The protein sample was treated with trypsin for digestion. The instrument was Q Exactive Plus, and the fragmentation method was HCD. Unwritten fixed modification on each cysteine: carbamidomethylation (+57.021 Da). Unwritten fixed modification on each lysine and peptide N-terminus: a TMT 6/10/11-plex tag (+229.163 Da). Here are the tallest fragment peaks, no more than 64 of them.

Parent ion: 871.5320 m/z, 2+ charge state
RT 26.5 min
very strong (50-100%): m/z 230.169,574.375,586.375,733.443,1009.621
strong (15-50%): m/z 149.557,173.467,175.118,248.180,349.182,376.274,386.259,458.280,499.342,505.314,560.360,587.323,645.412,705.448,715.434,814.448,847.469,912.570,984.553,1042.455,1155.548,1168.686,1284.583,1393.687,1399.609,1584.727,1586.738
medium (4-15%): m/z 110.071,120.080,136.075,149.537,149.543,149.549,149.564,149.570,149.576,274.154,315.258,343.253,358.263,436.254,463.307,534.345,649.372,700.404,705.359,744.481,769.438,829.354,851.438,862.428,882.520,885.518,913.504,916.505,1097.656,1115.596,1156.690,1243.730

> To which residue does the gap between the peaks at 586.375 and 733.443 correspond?
Delta = 147.068; match: phenylalanine (F) (residue mass 147.068).

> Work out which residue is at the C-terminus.
Lysine, i.e. K.

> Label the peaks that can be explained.
y1 at 376.274, y3 at 574.375, y4 at 645.412, y5 at 744.481, y7 at 912.570, y8 at 1009.621, y8++ at 505.314, y9 at 1156.690, y10 at 1243.730, b2 at 386.259, b3 at 499.342, b4 at 586.375, b5 at 733.443, b9 at 1097.656, b10 at 1168.686, b5-H2O at 715.434, a2 at 358.263, a5 at 705.448, internal PPAVA at 436.254, immonium F at 120.080, whole tag at 230.169

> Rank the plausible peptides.
  GVLSFPPAVAPTK - 0.99

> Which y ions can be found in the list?
y1, y3, y4, y5, y7, y8, y9 and y10.

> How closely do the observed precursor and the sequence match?
The theoretical m/z is 871.5345, which gives an error of -2.8 ppm.